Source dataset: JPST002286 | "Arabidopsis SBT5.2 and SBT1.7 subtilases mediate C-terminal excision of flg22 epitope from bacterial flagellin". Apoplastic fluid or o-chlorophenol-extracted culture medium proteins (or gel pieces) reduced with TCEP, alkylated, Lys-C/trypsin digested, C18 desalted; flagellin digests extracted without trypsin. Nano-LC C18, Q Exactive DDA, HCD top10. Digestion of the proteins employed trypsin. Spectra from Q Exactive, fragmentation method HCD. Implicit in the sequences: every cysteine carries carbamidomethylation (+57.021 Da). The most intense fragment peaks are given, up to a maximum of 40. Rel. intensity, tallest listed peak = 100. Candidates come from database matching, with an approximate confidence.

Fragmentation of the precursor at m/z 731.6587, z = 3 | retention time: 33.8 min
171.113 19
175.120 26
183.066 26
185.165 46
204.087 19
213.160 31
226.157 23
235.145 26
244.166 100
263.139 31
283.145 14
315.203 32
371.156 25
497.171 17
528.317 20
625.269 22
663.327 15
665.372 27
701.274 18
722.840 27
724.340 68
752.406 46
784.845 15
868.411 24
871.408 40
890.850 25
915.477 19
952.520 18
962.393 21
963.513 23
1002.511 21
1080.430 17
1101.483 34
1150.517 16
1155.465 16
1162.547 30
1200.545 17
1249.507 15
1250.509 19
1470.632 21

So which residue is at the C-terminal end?
Lysine, written K.

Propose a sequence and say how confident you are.
KSDMYVFCCSYSHNVAPK
Confidence: almost certain

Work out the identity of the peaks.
[(171.113, "int(VA)"), (226.157, "y2-H2O"), (235.145, "int(YV-CO)"), (244.166, "y2"), (263.139, "int(YV)"), (315.203, "y3"), (497.171, "int(SDMY)"), (528.317, "y5"), (625.269, "b5"), (665.372, "y6"), (724.340, "b6"), (752.406, "y7"), (784.845, "y13++"), (871.408, "b7"), (915.477, "y8"), (1002.511, "y9"), (1162.547, "y10")]